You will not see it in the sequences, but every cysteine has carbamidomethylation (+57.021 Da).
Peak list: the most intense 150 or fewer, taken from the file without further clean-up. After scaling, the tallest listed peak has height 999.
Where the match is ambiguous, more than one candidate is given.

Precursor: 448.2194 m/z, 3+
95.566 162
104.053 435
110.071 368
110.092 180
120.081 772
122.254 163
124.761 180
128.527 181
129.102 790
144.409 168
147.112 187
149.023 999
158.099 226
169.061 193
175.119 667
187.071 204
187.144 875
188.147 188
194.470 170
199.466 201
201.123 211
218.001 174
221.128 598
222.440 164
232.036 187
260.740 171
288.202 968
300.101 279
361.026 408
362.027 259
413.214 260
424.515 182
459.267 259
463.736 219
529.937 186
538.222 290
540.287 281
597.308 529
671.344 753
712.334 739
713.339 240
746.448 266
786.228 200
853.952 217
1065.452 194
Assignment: EGMVTLDGHDIR
Assignment confidence: very high
Modifications: none
Elemental formula: C55H91N17O20S
Precursor error: +1.2 ppm
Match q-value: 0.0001
Species: Sparus aurata
Order not shown by the fragments: E1-G2, M3-V4, H9-D10
Ions assigned: y1 175.119 | y2 288.202 | y4 540.287 | y5 597.308 | y6 712.334 | y7(2+) 413.214 | y8(2+) 463.736 | b2 187.071 | b2-18 169.061 | b3-18 300.101 | immonium M 104.053 | immonium H 110.071 | y6+i 713.339

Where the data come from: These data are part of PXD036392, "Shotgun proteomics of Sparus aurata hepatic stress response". organism=Sparus aurata. Sample conditions: material: liver; trial: overcrowding; time: 54 days. The peptides come from proteins digested with trypsin. The data come from Q Exactive.